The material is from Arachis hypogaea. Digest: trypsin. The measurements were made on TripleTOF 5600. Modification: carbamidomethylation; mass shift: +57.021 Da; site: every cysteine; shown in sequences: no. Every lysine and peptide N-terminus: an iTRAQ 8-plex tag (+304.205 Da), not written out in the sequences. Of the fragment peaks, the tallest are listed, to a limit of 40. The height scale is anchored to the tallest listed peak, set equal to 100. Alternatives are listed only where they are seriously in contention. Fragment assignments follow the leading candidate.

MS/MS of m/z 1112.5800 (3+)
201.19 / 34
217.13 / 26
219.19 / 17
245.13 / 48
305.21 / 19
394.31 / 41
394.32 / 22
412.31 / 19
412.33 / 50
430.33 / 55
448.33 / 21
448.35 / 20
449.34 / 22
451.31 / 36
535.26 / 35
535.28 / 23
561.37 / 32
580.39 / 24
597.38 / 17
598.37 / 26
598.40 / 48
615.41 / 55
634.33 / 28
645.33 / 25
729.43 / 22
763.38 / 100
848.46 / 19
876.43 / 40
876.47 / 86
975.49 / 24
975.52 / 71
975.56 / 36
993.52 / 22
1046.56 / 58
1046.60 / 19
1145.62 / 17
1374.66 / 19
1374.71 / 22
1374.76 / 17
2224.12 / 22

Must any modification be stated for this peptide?
None.

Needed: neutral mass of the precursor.
(m/z − 1.00728) × 3 = 3334.718 Da.

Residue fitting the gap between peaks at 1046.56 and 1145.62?
Here the gap is 99.06, a match for valine (V) with its residue mass of 99.07.

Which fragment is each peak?
| m/z | ion |
|---|---|
| 451.31 | y1 |
| 598.40 | y2 |
| 729.43 | y3 |
| 535.26 | b2 |
| 634.33 | b3 |
| 763.38 | b4 |
| 876.47 | b5 |
| 975.52 | b6 |
| 1046.56 | b7 |
| 1145.62 | b8 |
| 1374.71 | b10 |
| 305.21 | intact tag |

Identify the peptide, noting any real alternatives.
DDVELVAVNDPFITTDYMTYMFK, 99%

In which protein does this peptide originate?
Glyceraldehyde-3-phosphate dehydrogenase (Ahy_B08g088981, A0A444XWG6), residues 26 to 48 (other genes whose proteins hold it: 1).

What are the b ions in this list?
b2, b3, b4, b5, b6, b7, b8 and b10.